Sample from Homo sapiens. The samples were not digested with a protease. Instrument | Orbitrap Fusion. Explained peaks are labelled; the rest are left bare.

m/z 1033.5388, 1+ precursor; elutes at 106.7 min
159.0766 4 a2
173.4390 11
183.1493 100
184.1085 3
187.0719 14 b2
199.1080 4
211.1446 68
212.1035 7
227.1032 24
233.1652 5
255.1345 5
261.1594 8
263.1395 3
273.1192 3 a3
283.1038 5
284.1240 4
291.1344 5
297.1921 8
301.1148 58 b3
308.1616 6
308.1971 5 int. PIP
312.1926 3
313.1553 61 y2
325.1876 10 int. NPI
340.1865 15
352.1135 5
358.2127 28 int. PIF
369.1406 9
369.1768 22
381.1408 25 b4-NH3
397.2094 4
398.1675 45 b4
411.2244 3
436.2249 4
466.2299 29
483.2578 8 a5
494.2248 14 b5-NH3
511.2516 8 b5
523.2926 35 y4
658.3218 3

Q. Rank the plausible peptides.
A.
* GENPIPIFF (confident, 99%)